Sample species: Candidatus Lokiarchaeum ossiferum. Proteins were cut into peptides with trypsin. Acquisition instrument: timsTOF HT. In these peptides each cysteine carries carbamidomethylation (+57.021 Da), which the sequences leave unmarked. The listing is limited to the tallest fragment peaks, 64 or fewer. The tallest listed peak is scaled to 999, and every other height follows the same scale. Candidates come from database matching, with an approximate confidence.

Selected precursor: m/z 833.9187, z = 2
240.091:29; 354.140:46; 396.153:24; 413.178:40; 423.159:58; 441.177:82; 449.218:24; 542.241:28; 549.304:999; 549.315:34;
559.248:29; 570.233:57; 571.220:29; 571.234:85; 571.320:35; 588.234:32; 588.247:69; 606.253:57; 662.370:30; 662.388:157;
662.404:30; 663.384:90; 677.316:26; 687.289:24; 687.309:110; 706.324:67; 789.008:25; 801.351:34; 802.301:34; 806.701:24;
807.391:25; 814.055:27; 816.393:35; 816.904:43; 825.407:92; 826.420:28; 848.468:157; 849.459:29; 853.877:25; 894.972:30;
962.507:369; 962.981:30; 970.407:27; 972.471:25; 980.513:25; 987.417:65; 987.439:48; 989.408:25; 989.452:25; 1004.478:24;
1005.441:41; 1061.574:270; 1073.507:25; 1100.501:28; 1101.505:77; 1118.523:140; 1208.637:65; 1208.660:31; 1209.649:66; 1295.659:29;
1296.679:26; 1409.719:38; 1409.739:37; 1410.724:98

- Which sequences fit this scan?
  EQNSFVNWIPTGFK
ID confidence: almost certain, 99%

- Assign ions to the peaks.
  m/z 354.140: b3-H2O
m/z 441.177: b4-H2O
m/z 549.304: y5
m/z 588.247: b5-H2O
m/z 606.253: b5
m/z 662.388: y6
m/z 687.309: b6-H2O
m/z 801.351: b7-H2O
m/z 825.407: precursor-NH3++
m/z 848.468: y7
m/z 962.507: y8
m/z 987.439: b8-H2O
m/z 1005.441: b8
m/z 1061.574: y9
m/z 1100.501: b9-H2O
m/z 1101.505: b9-NH3
m/z 1118.523: b9
m/z 1208.637: y10
m/z 1209.649: y10 13C
m/z 1295.659: y11
m/z 1409.719: y12

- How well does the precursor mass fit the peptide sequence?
  Against the calculated m/z of 833.9148, the error is +4.6 ppm.

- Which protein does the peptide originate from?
  Tubulin-like protein CetZ (NEF87_000710, A0ABY6HLN7), residues 331 to 344.

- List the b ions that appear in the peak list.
  b5, b8 and b9.

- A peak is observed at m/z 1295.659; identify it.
  m/z: 1295.659 | Ion: y11 | Description: the last 11 residues (SFVNWIPTGFK), charge 1+